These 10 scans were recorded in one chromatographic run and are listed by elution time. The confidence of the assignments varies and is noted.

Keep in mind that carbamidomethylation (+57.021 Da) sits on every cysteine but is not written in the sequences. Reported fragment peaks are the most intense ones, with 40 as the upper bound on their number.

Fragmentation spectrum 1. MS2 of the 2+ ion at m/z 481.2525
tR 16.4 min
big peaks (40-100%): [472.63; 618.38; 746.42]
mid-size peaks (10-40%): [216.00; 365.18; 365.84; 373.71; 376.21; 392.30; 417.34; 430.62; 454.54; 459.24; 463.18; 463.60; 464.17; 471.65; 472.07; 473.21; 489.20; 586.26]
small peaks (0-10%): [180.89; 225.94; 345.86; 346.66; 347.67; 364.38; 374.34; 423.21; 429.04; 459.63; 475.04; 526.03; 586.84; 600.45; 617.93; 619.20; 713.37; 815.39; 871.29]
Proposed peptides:
  TNKELNDK | 0.99
Precursor error: +2.9 ppm
Intensity explained: 53%
Backbone bonds with an ion: 6 of 7
Protein match: Photosystem I reaction center subunit N, chloroplastic (PSAN, P49107)
Neutral mass: 960.490 Da
Order taken from the database: N6-D7
Marked peaks:
  376.21 y3
  489.20 y4
  618.38 y5
  746.42 y6
  373.71 y6(2+)
  430.62 y7(2+)
  216.00 b2
  473.21 b4
  586.26 b5
  815.39 b7
  472.63 precursor-18(2+)
  619.20 y5 M+1

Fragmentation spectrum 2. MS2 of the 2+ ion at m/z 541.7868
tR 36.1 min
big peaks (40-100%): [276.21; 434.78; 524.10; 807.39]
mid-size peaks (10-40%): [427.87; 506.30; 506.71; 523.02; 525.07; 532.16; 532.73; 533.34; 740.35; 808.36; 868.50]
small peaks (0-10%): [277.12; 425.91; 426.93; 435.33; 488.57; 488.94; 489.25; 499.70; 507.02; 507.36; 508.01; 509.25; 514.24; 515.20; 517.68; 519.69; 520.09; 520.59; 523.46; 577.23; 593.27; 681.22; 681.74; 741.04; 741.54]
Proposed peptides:
  TLKYWDTR | 0.99
Precursor error: +3.1 ppm
Intensity explained: 57%
Backbone bonds with an ion: 4 of 7
Neutral mass: 1081.559 Da
Order taken from the database: T1-L2, W5-D6, T7-R8
Marked peaks:
  276.21 y2
  577.23 y4
  740.35 y5
  868.50 y6
  434.78 y6(2+)
  506.30 b4
  807.39 b6
  489.25 b4-17
  532.73 precursor-18(2+)
  808.36 b6 M+1

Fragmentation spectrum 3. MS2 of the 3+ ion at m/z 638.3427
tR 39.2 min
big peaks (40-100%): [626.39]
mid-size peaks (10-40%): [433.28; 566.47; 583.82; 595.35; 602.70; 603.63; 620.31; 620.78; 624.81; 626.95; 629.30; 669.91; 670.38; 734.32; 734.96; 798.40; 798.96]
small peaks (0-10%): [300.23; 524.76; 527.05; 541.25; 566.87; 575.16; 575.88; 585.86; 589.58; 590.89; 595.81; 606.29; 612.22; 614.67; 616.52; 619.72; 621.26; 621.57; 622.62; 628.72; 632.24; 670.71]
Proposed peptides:
  (+42.01)-SSTQEASVTDLPVKRPR | 0.90
Precursor error: +2.5 ppm
Intensity explained: 34%
Backbone bonds with an ion: 8 of 16
Neutral mass: 1912.006 Da
Order taken from the database: A6-S7, T9-D10, L11-R17
Marked peaks:
  433.28 y7(2+)
  541.25 y9(2+)
  590.89 y10(2+)
  669.91 y12(2+)
  734.32 y13(2+)
  798.40 y14(2+)
  566.47 y15(3+)
  595.35 y16(3+)
  575.16 b5
  524.76 b10(2+)
  300.23 b3-18
  629.30 b6-17
  620.78 b12-18(2+)

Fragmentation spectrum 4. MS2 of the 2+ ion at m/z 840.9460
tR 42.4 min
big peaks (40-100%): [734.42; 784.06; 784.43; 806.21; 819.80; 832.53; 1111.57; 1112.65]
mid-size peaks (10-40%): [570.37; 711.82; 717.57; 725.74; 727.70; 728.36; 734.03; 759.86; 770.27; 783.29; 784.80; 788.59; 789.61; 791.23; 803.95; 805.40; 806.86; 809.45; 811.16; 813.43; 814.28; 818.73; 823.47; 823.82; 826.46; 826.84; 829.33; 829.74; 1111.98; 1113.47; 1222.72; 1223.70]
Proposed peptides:
  DVKVQPNPDEVAEIK | 0.90
Precursor error: +2.6 ppm
Intensity explained: 14%
Backbone bonds with an ion: 3 of 14
Neutral mass: 1679.877 Da
Order taken from the database: K3-Q5, P6-K15
Marked peaks:
  1111.57 y10
  734.03 y13(2+)
  783.29 y14(2+)
  570.37 b5

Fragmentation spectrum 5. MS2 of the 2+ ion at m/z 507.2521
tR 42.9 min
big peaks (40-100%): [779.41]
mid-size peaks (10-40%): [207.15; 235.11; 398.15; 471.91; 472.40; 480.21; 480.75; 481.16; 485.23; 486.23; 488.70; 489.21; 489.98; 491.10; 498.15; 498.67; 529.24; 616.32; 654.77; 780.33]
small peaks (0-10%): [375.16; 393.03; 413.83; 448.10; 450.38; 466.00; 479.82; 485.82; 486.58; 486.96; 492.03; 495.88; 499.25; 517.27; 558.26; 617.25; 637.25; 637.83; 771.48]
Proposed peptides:
  SFYSPDIGK | 0.90
Precursor error: +3.0 ppm
Intensity explained: 46%
Backbone bonds with an ion: 3 of 8
Neutral mass: 1012.490 Da
Order taken from the database: S1-F2, P5-K9
Marked peaks:
  529.24 y5
  616.32 y6
  779.41 y7
  235.11 b2
  398.15 b3
  485.23 b4
  207.15 a2
  498.15 precursor-18(2+)
  617.25 y6 M+1
  780.33 y7 M+1

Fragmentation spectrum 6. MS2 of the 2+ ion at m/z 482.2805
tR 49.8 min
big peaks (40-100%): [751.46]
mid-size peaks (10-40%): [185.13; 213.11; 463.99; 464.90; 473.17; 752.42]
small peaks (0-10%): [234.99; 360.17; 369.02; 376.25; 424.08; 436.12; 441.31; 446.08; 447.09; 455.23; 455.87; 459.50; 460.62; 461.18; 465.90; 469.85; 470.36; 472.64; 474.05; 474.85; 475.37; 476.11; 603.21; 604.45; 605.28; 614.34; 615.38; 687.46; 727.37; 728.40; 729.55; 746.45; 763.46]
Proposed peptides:
  LVFSDLAAK | 0.95
Precursor error: +2.9 ppm
Intensity explained: 62%
Backbone bonds with an ion: 4 of 8
Neutral mass: 962.546 Da
Order taken from the database: L1-V2, D5-A7, A8-K9
Marked peaks:
  751.46 y7
  213.11 b2
  360.17 b3
  447.09 b4
  746.45 b7
  728.40 b7-18
  185.13 a2
  473.17 precursor-18(2+)
  729.55 b7-18 M+1
  752.42 y7 M+1

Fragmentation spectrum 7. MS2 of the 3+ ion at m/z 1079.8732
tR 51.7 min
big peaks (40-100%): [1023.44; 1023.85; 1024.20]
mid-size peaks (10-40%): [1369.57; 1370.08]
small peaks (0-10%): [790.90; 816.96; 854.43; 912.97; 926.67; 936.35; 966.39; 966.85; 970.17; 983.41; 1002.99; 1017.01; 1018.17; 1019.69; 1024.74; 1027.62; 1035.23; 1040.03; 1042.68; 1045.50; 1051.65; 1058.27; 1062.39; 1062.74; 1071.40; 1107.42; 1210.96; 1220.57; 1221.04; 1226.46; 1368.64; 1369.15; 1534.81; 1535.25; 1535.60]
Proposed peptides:
  AVPYAPTVEADTGTGTQPAGKLESISAM(+15.99)PAYK | 0.60
  something else | 0.40
Neutral mass: 3236.598 Da
Marked peaks:
  1062.74 y21(2+)
  1369.15 y27(2+)
  1023.44 y30(3+)
  966.39 y9-17
  1002.99 y20-18(2+)

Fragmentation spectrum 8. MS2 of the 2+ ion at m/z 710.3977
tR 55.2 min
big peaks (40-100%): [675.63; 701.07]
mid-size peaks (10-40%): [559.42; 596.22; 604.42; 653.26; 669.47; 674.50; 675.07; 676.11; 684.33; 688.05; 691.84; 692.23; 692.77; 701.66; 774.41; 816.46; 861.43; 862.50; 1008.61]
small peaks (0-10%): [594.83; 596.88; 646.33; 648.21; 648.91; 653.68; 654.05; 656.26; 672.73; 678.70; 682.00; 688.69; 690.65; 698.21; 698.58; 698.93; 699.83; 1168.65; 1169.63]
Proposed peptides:
  LGQLFSGLPSSSVK | 0.90
Precursor error: +2.8 ppm
Intensity explained: 26%
Backbone bonds with an ion: 4 of 13
Neutral mass: 1418.781 Da
Order taken from the database: L1-L4, G7-L8, P9-K14
Marked peaks:
  604.42 y6
  774.41 y8
  861.43 y9
  1008.61 y10
  559.42 b5
  646.33 b6
  816.46 b8
  701.07 precursor-18(2+)
  862.50 y9 M+1

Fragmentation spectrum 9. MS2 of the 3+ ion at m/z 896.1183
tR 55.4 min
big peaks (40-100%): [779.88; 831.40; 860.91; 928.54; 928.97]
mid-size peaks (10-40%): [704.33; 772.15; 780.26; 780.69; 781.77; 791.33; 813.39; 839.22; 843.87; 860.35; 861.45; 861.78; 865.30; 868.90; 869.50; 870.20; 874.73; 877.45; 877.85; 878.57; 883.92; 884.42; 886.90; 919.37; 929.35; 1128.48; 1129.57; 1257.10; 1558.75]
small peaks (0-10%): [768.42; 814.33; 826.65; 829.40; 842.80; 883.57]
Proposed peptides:
  ETMKNAGVPTVPGSDGLLQSTEEAVR | 0.90
Precursor error: +1.9 ppm
Intensity explained: 45%
Backbone bonds with an ion: 7 of 25
Neutral mass: 2685.333 Da
Order taken from the database: E1-V8, P9-T10, P12-L18, T21-V25
Marked peaks:
  704.33 y6
  791.33 y7
  919.37 y8
  1558.75 y15
  779.88 y15(2+)
  829.40 y16(2+)
  928.54 y18(2+)
  831.40 b8
  1128.48 b11
  884.42 b18(2+)
  1257.10 b25(2+)
  813.39 b8-18
  1129.57 b11 M+1

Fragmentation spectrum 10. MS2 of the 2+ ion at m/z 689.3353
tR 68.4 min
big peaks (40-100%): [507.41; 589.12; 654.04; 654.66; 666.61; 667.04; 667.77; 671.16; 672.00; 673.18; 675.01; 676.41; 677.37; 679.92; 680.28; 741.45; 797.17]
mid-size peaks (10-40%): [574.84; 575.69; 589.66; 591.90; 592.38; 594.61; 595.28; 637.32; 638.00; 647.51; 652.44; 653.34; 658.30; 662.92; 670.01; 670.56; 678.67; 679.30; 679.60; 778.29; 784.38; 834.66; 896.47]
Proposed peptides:
  SLYCLFSQFGR | 0.90
Precursor error: +1.0 ppm
Intensity explained: 14%
Backbone bonds with an ion: 3 of 10
Neutral mass: 1376.656 Da
Order taken from the database: S1-L5, Q8-R11
Marked peaks:
  507.41 y4
  594.61 y5
  741.45 y6
  637.32 b5
  784.38 b6
  680.28 precursor-18(2+)

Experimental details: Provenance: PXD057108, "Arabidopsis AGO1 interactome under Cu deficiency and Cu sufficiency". Sample species: Arabidopsis thaliana. Sample conditions: strain: Col-0; material: seedlings; time: 12 days growth; extract: Strep-Tactin affinity purification of TST-AGO1 complexes. Protein cleavage by trypsin. Tandem mass spectra were obtained on Orbitrap Fusion by means of CID fragmentation. Fragment tolerance: 0.5 m/z.